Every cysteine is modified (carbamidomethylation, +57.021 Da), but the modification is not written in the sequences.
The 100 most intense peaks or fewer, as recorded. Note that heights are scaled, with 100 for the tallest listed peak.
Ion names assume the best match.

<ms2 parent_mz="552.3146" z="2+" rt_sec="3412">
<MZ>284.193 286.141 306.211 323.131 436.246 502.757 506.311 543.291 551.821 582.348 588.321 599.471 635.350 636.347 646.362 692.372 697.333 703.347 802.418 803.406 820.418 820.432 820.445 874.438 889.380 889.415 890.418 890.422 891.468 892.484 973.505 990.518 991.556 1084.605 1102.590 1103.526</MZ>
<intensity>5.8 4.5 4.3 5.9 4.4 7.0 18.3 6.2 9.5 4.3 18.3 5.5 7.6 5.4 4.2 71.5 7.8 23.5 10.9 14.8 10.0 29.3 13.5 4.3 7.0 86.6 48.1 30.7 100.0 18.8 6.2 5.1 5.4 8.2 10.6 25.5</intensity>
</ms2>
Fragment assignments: y4 = 506.311, y5 +E = 635.350, y6 +G = 692.372, y7 +Q = 820.432, y8 +A = 891.468, b3 +LVA = 284.193, y7-H2O = 802.418, y7-NH3 = 803.406, y8-NH3 = 874.438, y9-NH3 = 973.505
Leading candidate: LVAQGEALFR
Assignment confidence: confident, 99%
PTMs: none
Monoisotopic mass: 1102.6135 Da
Error: +1.0 ppm
Explained intensity: 41%
Bond coverage: 5 of 9
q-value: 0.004
Cleavage: one end was not made by the enzyme
Stretches of unproven order: L1-V2, A7-R10

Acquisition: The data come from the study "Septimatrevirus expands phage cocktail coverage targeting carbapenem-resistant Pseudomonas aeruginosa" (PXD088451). Proteins extracted in SDT buffer at 95°C, FASP digestion with trypsin, peptides extracted with formic acid/acetonitrile into PEG-preloaded vials; nanoLC (RSLC, 2-column, 108 min) DDA on timsTOF HT. Digestion protease: trypsin. Measured on timsTOF HT.